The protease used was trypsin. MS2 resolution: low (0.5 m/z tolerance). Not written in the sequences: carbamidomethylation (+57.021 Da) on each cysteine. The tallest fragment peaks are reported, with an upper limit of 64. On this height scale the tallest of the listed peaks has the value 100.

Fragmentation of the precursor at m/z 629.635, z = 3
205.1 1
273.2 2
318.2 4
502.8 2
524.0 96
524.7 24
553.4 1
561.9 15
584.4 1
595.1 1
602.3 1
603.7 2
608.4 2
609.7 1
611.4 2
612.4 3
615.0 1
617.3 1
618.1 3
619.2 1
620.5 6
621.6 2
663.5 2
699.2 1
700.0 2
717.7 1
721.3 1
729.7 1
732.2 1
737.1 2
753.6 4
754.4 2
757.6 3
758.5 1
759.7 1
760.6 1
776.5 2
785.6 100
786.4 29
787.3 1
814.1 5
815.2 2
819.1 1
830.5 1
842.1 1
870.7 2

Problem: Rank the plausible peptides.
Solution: FGIPM(+15.99)GYGGPHAGFFSTK (very strong)

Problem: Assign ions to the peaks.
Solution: 524.0 (y15 3+), 524.7 (y10 2+), 561.9 (y16 3+), 612.4 (y5-NH3), 737.1 (y14 2+), 757.6 (y7), 758.5 (y7 M+1), 776.5 (y15-H2O 2+), 785.6 (y15 2+)

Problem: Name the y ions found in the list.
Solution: y7, y10, y14, y15 and y16.

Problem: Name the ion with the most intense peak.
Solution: That peak, m/z 785.6, is y15 2+: the last 15 residues (PMGYGGPHAGFFSTK), charge 2+.

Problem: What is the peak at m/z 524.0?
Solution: At m/z 524.0 the ion is y15 3+, which denotes the last 15 residues (PMGYGGPHAGFFSTK), charge 3+.